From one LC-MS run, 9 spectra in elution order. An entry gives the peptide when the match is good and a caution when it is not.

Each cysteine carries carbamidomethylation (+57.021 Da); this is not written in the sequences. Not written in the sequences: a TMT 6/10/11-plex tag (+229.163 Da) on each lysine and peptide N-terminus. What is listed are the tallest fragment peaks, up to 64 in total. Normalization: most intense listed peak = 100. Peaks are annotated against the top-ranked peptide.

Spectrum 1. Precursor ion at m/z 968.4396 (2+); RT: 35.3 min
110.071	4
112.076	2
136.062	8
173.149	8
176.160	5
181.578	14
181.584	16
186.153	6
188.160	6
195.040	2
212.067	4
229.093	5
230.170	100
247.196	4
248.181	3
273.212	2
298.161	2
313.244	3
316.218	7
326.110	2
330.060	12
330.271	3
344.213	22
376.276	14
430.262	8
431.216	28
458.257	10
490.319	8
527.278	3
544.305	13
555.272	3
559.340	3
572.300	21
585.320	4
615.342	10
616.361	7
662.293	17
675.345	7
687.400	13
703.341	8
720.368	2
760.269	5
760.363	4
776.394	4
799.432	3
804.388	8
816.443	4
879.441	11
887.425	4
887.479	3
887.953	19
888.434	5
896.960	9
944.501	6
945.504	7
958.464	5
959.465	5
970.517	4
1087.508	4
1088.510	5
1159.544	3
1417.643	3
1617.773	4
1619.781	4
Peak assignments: intact tag = 230.170 | a1 = 316.218 | b1 = 344.213 | y1 = 376.276 | a2 = 430.262 | b2 = 458.257 | y2 = 490.319 | a3 = 544.305 | b3-NH3 = 555.272 | y3-H3PO4 = 559.340 | b3 = 572.300 | y4-H3PO4 = 616.361 | a4 = 675.345 | y5-H3PO4 = 687.400 | b4 = 703.341 | a5 = 776.394 | b5 = 804.388 | y6-H3PO4 = 816.443 | b6-CH4SO = 887.425 | y7-H3PO4 = 887.479 | b6-CH4SO isotope = 888.434 | b7-CH4SO = 958.464 | b7-CH4SO isotope = 959.465 | b8-CH4SO = 1087.508 | b8-CH4SO isotope = 1088.510
Peptide candidates:
- NNNMTM[Oxidation]AEAGS[Phospho]NK (prob. 0.99)
PTMs: oxidation on M6 and phosphorylation on S11
Stretches of unproven order: M6-S11

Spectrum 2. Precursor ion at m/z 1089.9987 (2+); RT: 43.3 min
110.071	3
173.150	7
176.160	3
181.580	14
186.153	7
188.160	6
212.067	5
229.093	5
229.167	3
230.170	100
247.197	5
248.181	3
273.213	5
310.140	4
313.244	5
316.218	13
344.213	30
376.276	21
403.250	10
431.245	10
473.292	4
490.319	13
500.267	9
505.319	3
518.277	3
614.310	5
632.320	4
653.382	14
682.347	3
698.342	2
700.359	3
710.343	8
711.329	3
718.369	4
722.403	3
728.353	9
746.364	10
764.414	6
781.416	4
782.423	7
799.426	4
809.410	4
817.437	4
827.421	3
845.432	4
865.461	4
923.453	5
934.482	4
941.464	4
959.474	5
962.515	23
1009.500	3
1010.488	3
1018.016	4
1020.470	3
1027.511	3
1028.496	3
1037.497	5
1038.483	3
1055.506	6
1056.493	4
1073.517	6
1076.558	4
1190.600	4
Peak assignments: intact tag = 230.170 | a1 = 316.218 | b1 = 344.213 | y1 = 376.276 | a2 = 403.250 | b2 = 431.245 | y2-NH3 = 473.292 | y2 = 490.319 | b3-H2O = 500.267 | b3 = 518.277 | b4-H2O = 614.310 | b4 = 632.320 | a5 = 718.369 | b5-H2O = 728.353 | b5 = 746.364 | a6 = 817.437 | b6-H2O = 827.421 | b6 = 845.432 | b7-H2O = 941.464 | b7 = 959.474 | b8-H2O = 1055.506 | b8-NH3 = 1056.493 | b8 = 1073.517
Peptide candidates:
- NSSNNVNNPM[Oxidation]EY[Phospho]NK (prob. 0.80)
- NSS[Phospho]NNVNNPM[Oxidation]EYNK (prob. 0.15)
These differ only in where the modification sits.

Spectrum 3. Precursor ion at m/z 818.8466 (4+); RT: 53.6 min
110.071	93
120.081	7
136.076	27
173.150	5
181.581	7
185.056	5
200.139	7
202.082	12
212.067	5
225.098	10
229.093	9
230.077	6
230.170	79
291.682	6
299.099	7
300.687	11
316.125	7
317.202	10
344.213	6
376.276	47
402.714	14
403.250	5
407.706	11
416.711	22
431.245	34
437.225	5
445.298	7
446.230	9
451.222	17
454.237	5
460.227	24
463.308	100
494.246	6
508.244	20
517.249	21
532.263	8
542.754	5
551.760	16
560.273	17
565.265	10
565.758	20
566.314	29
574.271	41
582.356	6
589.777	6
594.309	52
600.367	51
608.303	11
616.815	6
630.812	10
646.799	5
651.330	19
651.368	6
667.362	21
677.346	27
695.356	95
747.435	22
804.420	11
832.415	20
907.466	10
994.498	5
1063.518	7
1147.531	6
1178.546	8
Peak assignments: immonium H = 110.071 | immonium F = 120.081 | immonium Y = 136.076 | internal SN = 202.082 | internal HS = 225.098 | internal NN = 229.093 | internal DN = 230.077 | intact tag = 230.170 | y3-H2O 2+ = 291.682 | y3 2+ = 300.687 | internal SNN = 316.125 | b1 = 317.202 | y1 = 376.276 | a2 = 403.250 | b5-H2O 2+ = 407.706 | b5 2+ = 416.711 | b2 = 431.245 | y2-H2O = 445.298 | b6-H2O 2+ = 451.222 | y5 2+ = 454.237 | b6 2+ = 460.227 | y2 = 463.308 | b7-H2O 2+ = 508.244 | b7 2+ = 517.249 | y7-H3PO4 2+ = 532.263 | b8-H2O 2+ = 565.265 | b8-NH3 2+ = 565.758 | a3 = 566.314 | b8 2+ = 574.271 | y3-H2O = 582.356 | y8-H3PO4 2+ = 589.777 | b3 = 594.309 | y3 = 600.367 | b9 2+ = 630.812 | y9-H3PO4 2+ = 646.799 | a4 = 667.362 | b4-H2O = 677.346 | b4 = 695.356 | y4 = 747.435 | a5 = 804.420 | b5 = 832.415 | y5 = 907.466 | y6 = 994.498 | y7-H3PO4 = 1063.518 | b8 = 1147.531 | y8-H3PO4 = 1178.546
Peptide candidates:
- SNYTHSNNIYDDNDNDS[Phospho]SCFHSK (prob. 0.95)
PTMs: phosphorylation on S17
Stretches of unproven order: Y10-S17

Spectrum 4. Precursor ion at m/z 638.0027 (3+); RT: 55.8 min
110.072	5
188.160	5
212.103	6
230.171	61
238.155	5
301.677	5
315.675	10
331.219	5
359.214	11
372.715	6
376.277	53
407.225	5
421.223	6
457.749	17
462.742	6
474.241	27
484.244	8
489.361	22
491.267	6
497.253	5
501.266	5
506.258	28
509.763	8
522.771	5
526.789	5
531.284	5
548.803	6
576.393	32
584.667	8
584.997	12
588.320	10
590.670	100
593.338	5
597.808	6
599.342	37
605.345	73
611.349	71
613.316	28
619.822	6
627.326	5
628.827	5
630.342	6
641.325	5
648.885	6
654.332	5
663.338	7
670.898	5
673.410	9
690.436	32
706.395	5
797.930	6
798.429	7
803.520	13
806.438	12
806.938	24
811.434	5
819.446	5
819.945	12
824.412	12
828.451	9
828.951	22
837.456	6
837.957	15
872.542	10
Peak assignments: internal PN = 212.103 | intact tag = 230.171 | b3 2+ = 315.675 | a1 = 331.219 | b1 = 359.214 | y1 = 376.277 | b5 2+ = 421.223 | b6-H3PO4 2+ = 462.742 | b2 = 474.241 | y2 = 489.361 | b7-H3PO4 2+ = 506.258 | y3 = 576.393 | precursor-H3PO4 3+ = 605.345 | b3-NH3 = 613.316 | b9-H3PO4 2+ = 619.822 | b3 = 630.342 | b10-H3PO4 2+ = 663.338 | y10-H3PO4 2+ = 670.898 | y4-NH3 = 673.410 | y4 = 690.436 | y5 = 803.520 | b5-NH3 = 824.412 | y6-H2O = 872.542
Peptide candidates:
- EDRPNT[Phospho]SLNSLK (prob. 0.60)
- EDRPNTS[Phospho]LNSLK (prob. 0.35)
These differ only in where the modification sits.

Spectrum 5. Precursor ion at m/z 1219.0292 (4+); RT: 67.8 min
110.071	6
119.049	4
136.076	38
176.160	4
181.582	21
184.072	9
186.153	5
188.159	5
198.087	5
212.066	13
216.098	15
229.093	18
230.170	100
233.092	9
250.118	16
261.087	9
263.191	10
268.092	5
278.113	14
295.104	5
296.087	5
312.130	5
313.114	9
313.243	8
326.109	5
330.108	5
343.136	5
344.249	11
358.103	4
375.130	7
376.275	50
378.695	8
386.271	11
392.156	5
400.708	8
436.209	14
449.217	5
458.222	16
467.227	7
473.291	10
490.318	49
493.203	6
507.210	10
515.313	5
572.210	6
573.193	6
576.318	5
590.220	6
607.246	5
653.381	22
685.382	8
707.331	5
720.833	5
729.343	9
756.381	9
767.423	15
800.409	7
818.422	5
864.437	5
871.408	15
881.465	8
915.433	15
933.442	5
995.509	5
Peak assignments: immonium Y = 136.076 | intact tag = 230.170 | internal NNN = 343.136 | y1 = 376.275 | b1 = 386.271 | internal NYN = 392.156 | b5-H3PO4 2+ = 400.708 | b6-H3PO4 2+ = 458.222 | y2-NH3 = 473.291 | y2 = 490.318 | internal YNNT = 493.203 | b6 2+ = 507.210 | b2 = 515.313 | y3 = 653.381 | b4-H3PO4 = 685.382 | b11-H3PO4 2+ = 729.343 | y4 = 767.423 | b5-H3PO4 = 800.409 | y5-NH3 = 864.437 | y5 = 881.465 | b6-H3PO4 = 915.433 | y6 = 995.509
Peptide candidates:
- RETS[Phospho]DDISNNNINYNNTNYNNTNYNNTNYNNNNYNK (prob. 0.55)
- RET[Phospho]SDDISNNNINYNNTNYNNTNYNNTNYNNNNYNK (prob. 0.30)
These differ only in where the modification sits.

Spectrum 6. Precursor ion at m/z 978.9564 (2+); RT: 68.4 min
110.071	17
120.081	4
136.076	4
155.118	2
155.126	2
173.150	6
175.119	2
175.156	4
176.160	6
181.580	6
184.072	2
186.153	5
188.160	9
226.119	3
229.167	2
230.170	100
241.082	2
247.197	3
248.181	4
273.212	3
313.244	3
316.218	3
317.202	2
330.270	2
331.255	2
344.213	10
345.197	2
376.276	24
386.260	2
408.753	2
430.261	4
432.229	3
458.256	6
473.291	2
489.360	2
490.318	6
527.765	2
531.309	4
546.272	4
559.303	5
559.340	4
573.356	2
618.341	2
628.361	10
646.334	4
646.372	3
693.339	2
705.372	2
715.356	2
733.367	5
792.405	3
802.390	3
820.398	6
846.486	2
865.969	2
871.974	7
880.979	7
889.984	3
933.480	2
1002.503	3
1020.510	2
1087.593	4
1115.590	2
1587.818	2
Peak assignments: intact tag = 230.170 | a1 = 316.218 | b1 = 344.213 | y1 = 376.276 | a2 = 430.261 | b2 = 458.256 | y2-NH3 = 473.291 | y2 = 490.318 | a3 = 531.309 | b3 = 559.303 | y3-H3PO4 = 559.340 | a4 = 618.341 | b4 = 646.334 | y4-H3PO4 = 646.372 | a5 = 705.372 | b5-H2O = 715.356 | b5 = 733.367 | a6 = 792.405 | b6-H2O = 802.390 | b6 = 820.398 | b7 = 933.480 | b8-H3PO4 = 1002.503 | b9-H3PO4 = 1115.590
Peptide candidates:
- NNTSSSIS[Phospho]ISS[Phospho]NK (prob. 0.60)
- NNTSSSIS[Phospho]IS[Phospho]SNK (prob. 0.25)
- NNTSSSISIS[Phospho]S[Phospho]NK (prob. 0.10)
These differ only in where the modification sits.

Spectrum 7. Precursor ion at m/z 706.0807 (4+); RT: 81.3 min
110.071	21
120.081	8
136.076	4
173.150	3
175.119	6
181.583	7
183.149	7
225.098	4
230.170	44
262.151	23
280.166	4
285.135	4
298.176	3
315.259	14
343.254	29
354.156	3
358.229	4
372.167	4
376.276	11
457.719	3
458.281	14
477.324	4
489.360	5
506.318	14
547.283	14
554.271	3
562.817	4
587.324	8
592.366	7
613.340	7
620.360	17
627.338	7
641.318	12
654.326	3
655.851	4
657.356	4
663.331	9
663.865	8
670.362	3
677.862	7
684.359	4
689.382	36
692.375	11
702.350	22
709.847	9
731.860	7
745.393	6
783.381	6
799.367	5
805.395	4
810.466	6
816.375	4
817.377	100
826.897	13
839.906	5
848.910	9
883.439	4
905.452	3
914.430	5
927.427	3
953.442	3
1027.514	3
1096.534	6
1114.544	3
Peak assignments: immonium H = 110.071 | immonium F = 120.081 | y1 = 175.119 | internal HS = 225.098 | intact tag = 230.170 | y2 = 262.151 | internal PLS-H2O = 280.166 | internal FH = 285.135 | internal PLS = 298.176 | a1 = 315.259 | b1 = 343.254 | internal SFH-H2O = 354.156 | internal SFH = 372.167 | b2 = 458.281 | y5 = 547.283 | b3 = 587.324 | y12-H3PO4 2+ = 663.331 | b4 = 702.350 | y13-H3PO4 2+ = 731.860 | b5-H2O = 799.367 | y14-H3PO4 2+ = 805.395 | b5 = 817.377 | y15-H3PO4 2+ = 848.910 | y16-H3PO4 2+ = 905.452 | b6 = 914.430 | b7 = 1027.514 | b8-H2O = 1096.534 | b8 = 1114.544
Peptide candidates:
- IDEDDPLSFHSLHTS[Phospho]RDVGESR (prob. 0.50)
- IDEDDPLSFHS[Phospho]LHTSRDVGESR (prob. 0.25)
- IDEDDPLSFHSLHT[Phospho]SRDVGESR (prob. 0.20)
These differ only in where the modification sits.

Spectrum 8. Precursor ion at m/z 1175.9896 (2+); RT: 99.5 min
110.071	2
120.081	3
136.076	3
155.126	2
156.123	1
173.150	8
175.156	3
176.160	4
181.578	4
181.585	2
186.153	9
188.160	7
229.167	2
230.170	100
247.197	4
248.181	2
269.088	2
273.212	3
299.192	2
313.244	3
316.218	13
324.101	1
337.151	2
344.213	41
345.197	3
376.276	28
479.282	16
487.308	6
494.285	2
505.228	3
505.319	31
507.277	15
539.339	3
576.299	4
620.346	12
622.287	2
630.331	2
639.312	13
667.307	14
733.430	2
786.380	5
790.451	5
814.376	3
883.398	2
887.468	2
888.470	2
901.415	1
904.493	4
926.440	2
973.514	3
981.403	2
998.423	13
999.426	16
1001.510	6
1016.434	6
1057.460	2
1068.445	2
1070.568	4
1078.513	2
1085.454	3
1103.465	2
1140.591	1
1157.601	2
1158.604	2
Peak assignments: immonium F = 120.081 | immonium Y = 136.076 | intact tag = 230.170 | a1 = 316.218 | internal YC = 324.101 | b1 = 344.213 | y1 = 376.276 | a2 = 479.282 | y2-H2O = 487.308 | y2 = 505.319 | b2 = 507.277 | y3 = 620.346 | a3 = 639.312 | b3 = 667.307 | y4 = 733.430 | a4 = 786.380 | y5 = 790.451 | b4 = 814.376 | b5-H2O = 883.398 | y6-NH3 = 887.468 | y6-NH3 isotope = 888.470 | b5 = 901.415 | y6 = 904.493 | y7-H3PO4 = 973.514 | b6-H2O = 998.423 | b6-H2O isotope = 999.426 | b6 = 1016.434 | y8-H3PO4 = 1070.568 | b7-H3PO4 = 1085.454
Peptide candidates:
- NYCFSDS[Phospho]PS[Phospho]NGIDEK (prob. 0.90)
- NYCFS[Phospho]DSPS[Phospho]NGIDEK (prob. 0.05)
These differ only in where the modification sits.
PTMs: phosphorylation on S7 and phosphorylation on S9
Stretches of unproven order: S7-S9

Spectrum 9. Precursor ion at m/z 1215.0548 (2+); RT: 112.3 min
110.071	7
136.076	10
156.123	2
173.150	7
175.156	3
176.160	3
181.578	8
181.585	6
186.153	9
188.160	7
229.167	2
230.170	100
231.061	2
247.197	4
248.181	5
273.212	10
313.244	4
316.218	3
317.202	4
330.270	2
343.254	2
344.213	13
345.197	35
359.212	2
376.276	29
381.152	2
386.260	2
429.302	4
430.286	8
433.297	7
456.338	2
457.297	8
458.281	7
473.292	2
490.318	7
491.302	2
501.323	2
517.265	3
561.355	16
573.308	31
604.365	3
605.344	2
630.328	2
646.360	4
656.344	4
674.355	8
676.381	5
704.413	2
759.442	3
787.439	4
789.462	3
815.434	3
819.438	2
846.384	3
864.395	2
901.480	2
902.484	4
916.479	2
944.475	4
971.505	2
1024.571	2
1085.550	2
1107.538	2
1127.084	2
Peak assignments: immonium Y = 136.076 | intact tag = 230.170 | a1 = 317.202 | b1 = 345.197 | y1 = 376.276 | a2 = 430.286 | b2 = 458.281 | y2-NH3 = 473.292 | y2 = 490.318 | y3 = 561.355 | b3 = 573.308 | a4 = 646.360 | b4-H2O = 656.344 | b4 = 674.355 | y4 = 676.381 | a5 = 759.442 | b5 = 787.439 | y5 = 789.462 | b6 = 901.480
Peptide candidates:
- DIDTLNS[Phospho]NGS[Phospho]AYIDANK (prob. 0.60)
- DIDTLNSNGS[Phospho]AY[Phospho]IDANK (prob. 0.20)
- DIDTLNS[Phospho]NGSAY[Phospho]IDANK (prob. 0.20)
These differ only in where the modification sits.

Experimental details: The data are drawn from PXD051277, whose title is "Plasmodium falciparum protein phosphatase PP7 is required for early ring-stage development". Taxon: Plasmodium falciparum 3D7. Recorded for this sample: strain: 3D7 DiCre PP7-HA:loxP; material: schizonts (saponin-lysed parasite pellet); medium: RPMI 1640 with Albumax II in human erythrocytes; extract: SMOAC phosphopeptide enrichment, basic reversed-phase fractionation; tmt channels: vehicle (DMSO) vs rapamycin-induced PP7 disruption, 5 each; fraction: fraction 4. enzyme=trypsin. The fragmentation method was HCD, and the measurements were made on Orbitrap Eclipse.